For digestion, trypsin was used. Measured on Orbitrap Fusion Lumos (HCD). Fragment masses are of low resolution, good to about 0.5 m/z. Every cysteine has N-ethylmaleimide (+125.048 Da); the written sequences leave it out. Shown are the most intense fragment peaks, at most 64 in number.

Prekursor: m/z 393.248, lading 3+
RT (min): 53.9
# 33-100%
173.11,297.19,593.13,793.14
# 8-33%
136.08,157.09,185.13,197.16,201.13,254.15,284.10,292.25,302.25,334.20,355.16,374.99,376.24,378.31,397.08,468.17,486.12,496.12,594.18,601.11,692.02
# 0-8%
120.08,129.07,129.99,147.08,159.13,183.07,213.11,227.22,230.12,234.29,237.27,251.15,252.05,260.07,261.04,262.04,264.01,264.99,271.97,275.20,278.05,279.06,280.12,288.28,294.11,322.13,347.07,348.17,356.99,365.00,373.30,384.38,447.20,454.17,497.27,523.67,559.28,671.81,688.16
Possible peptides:
1. IASITVPVHLK: 0.99
Elemental formula: C55H96N14O14 | Intensity explained: 45% | Cleavages seen: 9 of 10 | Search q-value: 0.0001 | Measured neutral mass: 1176.722 Da | Residues the ladder does not order: I1-A2
Assigned peaks: 147.08 -> y1, 157.09 -> a2, 185.13 -> b2, 260.07 -> y2, 271.97 -> b3, 284.10 -> b6-H2O²⁺, 297.19 -> y5²⁺, 397.08 -> y3, 468.17 -> b5-H2O, 486.12 -> b5, 496.12 -> y4, 593.13 -> y5, 594.18 -> y5 iso1, 692.02 -> y6, 793.14 -> y7